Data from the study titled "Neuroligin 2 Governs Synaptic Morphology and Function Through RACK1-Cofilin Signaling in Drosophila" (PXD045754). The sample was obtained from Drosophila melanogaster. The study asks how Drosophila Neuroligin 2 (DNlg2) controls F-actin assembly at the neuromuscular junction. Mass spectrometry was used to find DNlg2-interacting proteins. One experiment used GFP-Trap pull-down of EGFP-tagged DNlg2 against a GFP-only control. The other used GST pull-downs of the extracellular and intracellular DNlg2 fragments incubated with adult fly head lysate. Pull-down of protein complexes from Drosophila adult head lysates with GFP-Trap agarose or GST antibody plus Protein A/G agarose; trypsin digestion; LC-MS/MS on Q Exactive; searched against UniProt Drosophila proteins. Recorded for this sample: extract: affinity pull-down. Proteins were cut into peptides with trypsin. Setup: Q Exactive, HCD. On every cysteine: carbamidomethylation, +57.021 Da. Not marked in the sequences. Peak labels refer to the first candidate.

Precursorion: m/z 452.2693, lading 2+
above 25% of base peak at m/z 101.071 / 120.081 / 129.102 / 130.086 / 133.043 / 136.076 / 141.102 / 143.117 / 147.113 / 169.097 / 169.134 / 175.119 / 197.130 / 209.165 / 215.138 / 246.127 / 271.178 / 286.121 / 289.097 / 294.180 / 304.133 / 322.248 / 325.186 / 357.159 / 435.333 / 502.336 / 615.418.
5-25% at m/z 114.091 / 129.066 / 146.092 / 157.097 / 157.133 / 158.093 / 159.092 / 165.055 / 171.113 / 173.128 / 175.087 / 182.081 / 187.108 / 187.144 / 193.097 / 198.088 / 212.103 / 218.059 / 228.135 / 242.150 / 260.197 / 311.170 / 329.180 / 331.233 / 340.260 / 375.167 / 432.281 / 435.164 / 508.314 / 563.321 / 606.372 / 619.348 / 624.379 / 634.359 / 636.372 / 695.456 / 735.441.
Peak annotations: y1-H2O (129.102) | y1 (147.113) | immonium F (120.081) | y1-NH3 (130.086) | y2 (294.180) | b2 (169.097) | PVQ internal (325.186) | a2 (141.102) | immonium Q (101.071) | y6 (735.441) | y5-NH3 (619.348) | y5 (636.372) | y4 (508.314) | VQT-H2O internal (311.170) | VQT internal (329.180)
Match: APVQTLFK [0.99]
Calculated monoisotopic mass: 902.5226 Da
Error: +1.7 ppm
Explained intensity: 30%
Precursor neutral mass: 902.524 Da